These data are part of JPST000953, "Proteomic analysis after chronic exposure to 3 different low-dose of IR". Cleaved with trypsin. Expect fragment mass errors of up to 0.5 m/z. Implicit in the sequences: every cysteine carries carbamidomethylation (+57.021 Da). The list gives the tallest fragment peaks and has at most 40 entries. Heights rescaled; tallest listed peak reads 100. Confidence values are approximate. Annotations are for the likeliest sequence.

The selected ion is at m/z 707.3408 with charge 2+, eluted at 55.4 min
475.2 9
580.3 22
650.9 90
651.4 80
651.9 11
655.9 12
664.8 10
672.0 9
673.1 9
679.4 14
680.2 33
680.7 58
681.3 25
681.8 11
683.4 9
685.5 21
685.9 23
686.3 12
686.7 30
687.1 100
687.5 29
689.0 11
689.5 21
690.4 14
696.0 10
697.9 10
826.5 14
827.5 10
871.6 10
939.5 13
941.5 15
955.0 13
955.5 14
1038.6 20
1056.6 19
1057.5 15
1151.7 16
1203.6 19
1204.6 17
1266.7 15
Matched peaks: 580.3 (y5), 650.9 (y11(2+)), 679.4 (y6), 826.5 (y7), 827.5 (y7 13C), 941.5 (y8), 1056.6 (y9), 1057.5 (y9 13C), 1203.6 (y10), 1204.6 (y10 13C)
Peptide: IPFDDFVSCSVK
Conf.: confident, 99%
Monoisotopic mass: 1412.6646 Da
Mass error: +1.7 ppm
Bonds covered: 7 of 11
Observed mass: 1412.667 Da
Order not shown by the fragments: S8-K12